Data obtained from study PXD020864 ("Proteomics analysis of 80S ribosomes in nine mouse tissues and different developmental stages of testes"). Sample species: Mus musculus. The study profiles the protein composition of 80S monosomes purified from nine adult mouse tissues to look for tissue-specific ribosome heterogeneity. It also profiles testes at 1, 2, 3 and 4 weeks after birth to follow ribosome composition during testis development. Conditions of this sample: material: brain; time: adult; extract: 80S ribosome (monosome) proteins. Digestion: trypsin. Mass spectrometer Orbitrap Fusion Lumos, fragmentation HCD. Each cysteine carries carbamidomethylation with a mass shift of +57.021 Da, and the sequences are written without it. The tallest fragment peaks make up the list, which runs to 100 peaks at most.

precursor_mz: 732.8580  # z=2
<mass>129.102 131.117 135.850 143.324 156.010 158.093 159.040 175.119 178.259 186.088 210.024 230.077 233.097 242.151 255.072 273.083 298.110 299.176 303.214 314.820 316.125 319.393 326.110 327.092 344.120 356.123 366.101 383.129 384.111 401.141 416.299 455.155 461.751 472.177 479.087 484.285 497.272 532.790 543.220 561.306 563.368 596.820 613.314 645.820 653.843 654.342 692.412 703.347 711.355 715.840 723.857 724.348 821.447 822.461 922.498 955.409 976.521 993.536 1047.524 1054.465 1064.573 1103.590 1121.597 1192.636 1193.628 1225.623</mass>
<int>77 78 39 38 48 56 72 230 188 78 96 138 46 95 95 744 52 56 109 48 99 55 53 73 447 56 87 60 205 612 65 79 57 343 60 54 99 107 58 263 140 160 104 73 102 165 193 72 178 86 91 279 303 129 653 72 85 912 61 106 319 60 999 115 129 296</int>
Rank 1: [Carbamyl]-DNAGAATEEFIKR [high, 85%]; else other [very low, 15%]
Modifications: carbamylation on the N-terminus
Calculated mass: 1463.7005 Da
Matched intensity: 75%
Backbone bonds with an ion: 12 of 12
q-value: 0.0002
Precursor neutral mass: 1463.701 Da
Residues the ladder does not order: none
Marked peaks: y10 (1121.597) | y8 (993.536) | b2 (273.083) | y7 (922.498) | b4 (401.141) | b3 (344.120) | b5 (472.177) | y9 (1064.573) | y6 (821.447) | precursor-NH3^2 (724.348) | y10^2 (561.306) | y1 (175.119) | b4-NH3 (384.111) | y5 (692.412) | y11^2 (596.820) | y4 (563.368) | y11 (1192.636) | y2 (303.214) | y9^2 (532.790) | y12^2 (653.843) | y8^2 (497.272) | a3 (316.125) | b2-H2O (255.072) | precursor-H2O^2 (723.857) | y8-NH3 (976.521) | b5-NH3 (455.155) | internal-NA (186.088) | b3-NH3 (327.092) | b1 (159.040) | y3 (416.299) | b4-H2O (383.129) | y10-H2O (1103.590) | b6 (543.220) | y7^2 (461.751) | y1-NH3 (158.093) | b3-H2O (326.110)